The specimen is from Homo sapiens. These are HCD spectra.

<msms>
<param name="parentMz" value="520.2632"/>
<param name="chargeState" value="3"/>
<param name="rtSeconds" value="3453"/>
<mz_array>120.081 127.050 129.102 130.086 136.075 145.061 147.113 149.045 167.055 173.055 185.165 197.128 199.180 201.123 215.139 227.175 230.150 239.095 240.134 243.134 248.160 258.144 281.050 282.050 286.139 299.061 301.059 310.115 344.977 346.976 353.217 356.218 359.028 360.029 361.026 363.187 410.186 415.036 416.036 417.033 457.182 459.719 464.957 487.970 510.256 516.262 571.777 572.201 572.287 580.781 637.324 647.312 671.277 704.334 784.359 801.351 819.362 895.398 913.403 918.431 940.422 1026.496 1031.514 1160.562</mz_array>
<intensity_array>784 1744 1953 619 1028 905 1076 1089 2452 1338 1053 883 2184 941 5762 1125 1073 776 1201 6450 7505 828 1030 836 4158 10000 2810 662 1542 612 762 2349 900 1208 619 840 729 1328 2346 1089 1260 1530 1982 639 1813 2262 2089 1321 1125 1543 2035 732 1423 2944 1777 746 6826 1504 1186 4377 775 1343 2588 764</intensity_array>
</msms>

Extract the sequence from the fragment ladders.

Neutral precursor mass: 1557.768 Da, from m/z 520.2632 at charge 3+.

y ladder (C-terminus first), start = water + proton (19.018):
y1 147.113: +128.095 = K
y2 248.160: +101.047 = T
y3 363.187: +115.027 = D
y4 510.256: +147.069 = F
y5 647.312: +137.056 = H
y6 704.334: +57.022 = G
y7 819.362: +115.028 = D
y8 918.431: +99.069 = V
y9 1031.514: +113.083 = L/I
y10 1160.562: +129.048 = E
From the last y ion up to MH+: 398.21 = an unassigned stretch

Reading the b ions from the N-terminus, with a proton (1.007) as the start:
b2 173.055: +172.048 = a mass that would fit D + G
b3 286.139: +113.084 = L/I

b 286.139 plus y 1160.562 differs from the neutral mass plus two protons by 113.08 = L/I

These steps get as far as {172.048}LLELVDGHFDTK, leaving the gaps open. Any L could be I.

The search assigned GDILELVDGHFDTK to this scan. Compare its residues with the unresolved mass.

GD weighs 172.048, for the gap of 172.048.
The whole peptide comes to 1557.767 Da, against 1557.768 measured.

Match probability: 99%
Fragment assignments:
imm F 120.081
y_1-H2O 129.102
y_1-NH3 130.086
a_2 145.061
y_1 147.113
b_2 173.055
internal IL-CO 199.180
internal LE-CO 215.139
internal IL 227.175
y_2-H2O 230.150
internal LE 243.134
y_2 248.160
a_3 258.144
b_3 286.139
internal DGH 310.115
internal ILE 356.218
y_3 363.187
y_7^2+ 410.186
internal DGHF 457.182
y_8^2+ 459.719
y_4 510.256
y_9^2+ 516.262
y_10-H2O^2+ 571.777
y_10^2+ 580.781
y_11^2+ 637.324
y_5 647.312
y_6 704.334
y_7-H2O 801.351
y_7 819.362
y_8 918.431
y_9 1031.514
y_10 1160.562